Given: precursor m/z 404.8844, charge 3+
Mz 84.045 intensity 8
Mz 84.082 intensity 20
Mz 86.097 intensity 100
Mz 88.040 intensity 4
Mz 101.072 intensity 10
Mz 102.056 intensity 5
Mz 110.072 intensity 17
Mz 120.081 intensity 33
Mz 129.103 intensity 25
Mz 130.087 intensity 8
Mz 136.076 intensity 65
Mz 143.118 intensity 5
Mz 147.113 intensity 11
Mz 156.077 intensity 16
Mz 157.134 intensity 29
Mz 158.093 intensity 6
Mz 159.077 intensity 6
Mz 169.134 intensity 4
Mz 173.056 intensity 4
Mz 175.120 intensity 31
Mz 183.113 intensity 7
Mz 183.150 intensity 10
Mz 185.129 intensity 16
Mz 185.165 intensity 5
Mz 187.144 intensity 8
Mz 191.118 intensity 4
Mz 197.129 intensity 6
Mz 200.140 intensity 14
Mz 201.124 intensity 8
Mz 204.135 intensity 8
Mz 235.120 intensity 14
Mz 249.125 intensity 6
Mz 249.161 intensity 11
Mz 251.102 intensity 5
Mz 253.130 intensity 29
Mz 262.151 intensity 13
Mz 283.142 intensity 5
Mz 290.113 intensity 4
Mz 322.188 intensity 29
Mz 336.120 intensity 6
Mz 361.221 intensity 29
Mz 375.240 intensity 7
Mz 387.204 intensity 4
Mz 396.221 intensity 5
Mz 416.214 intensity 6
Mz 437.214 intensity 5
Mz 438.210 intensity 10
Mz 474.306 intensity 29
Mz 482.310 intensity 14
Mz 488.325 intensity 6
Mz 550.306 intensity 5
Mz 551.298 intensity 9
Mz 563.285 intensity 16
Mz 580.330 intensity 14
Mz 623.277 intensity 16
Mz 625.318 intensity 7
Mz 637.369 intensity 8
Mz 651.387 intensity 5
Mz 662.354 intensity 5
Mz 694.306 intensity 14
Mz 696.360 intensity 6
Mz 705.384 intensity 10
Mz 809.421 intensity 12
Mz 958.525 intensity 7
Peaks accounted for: 84.082 = Imm-K-NH3 | 86.097 = Imm-L/I | 88.040 = Imm-D | 110.072 = Imm-H | 120.081 = Imm-F | 156.077 = y1 | 183.113 = b2-NH3 | 200.140 = b2 | 235.120 = y2-H2O | 253.130 = y2 | 283.142 = internal-ANP | 416.214 = b4 | 438.210 = y4 | 551.298 = y5 | 563.285 = b5 | 662.354 = b6
Assignment: KATDFVLANPH (confidence 0.99)
Mods: none | Matched intensity: 35% | Cleavages seen: 7 of 10 | Protein: 4-amino-5-hydroxymethyl-2-methylpyrimidine phosphate synthase (SMACR_07852, A0A8S8ZRN8) | Protein's organism: Sordaria macrospora

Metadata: Organism(s): Sordaria macrospora. Recorded for this sample: material: mycelium; medium: Sordaria Westergaard's medium with 50 nM biotin and 40 mg/L arginine; time: 4 days growth; treatment: biotin boost 10 µM, 30 min; extract: biotin affinity purification (Strep-Tactin). The digestion used trypsin. Instrument for these spectra: Q Exactive HF. Peaks come from MaxQuant's processed lists, in which most multiply charged fragments are given as 1+.